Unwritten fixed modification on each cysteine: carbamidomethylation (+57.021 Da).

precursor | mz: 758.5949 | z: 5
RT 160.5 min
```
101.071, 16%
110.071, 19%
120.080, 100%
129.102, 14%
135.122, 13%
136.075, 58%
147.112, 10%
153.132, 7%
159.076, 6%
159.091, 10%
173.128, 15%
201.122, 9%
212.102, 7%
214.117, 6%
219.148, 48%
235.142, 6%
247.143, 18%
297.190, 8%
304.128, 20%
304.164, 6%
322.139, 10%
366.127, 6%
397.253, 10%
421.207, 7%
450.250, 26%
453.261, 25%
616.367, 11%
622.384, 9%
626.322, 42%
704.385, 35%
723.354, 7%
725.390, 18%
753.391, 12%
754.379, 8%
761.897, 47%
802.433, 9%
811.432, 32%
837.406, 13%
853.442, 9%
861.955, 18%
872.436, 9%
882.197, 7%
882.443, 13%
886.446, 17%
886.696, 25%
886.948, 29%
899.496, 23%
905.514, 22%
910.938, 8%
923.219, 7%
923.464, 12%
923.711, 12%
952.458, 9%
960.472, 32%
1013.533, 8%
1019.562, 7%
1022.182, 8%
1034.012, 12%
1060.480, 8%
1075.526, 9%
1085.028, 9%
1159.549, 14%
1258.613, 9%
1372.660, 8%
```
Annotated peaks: 120.080 -> imm F | 219.148 -> a2 | 761.897 -> y14²⁺ | 626.322 -> y6 | 704.385 -> y13²⁺ | 811.432 -> y15²⁺ | 960.472 -> b18²⁺ | 110.071 -> imm H | 861.955 -> y16²⁺ | 725.390 -> y7 | 247.143 -> b2 | 101.071 -> imm Q | 173.128 -> internal TV-CO | 129.102 -> y1-H2O | 1034.012 -> b19²⁺ | 147.112 -> y1 | 397.253 -> y3 | 802.433 -> y15-H2O²⁺ | 201.122 -> internal TV | 853.442 -> y8 | 1075.526 -> b20-H2O²⁺ | 1022.182 -> b28³⁺ | 723.354 -> b20³⁺ | 212.102 -> internal GPG | 304.164 -> b3 | 214.117 -> internal VGG
First choice: VFGPGIEGKDVFREATTDFTVDSRPLTQVGGDHIK (confidence 90%)
Elemental formula: C168H262N46O54
Theoretical neutral mass: 3787.9170 Da
Mass error: +5.6 ppm
Bonds covered: 12 of 34
Protein's organism: Homo sapiens

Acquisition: The sample derives from Homo sapiens. The sample was digested using trypsin. Dissociation method: HCD.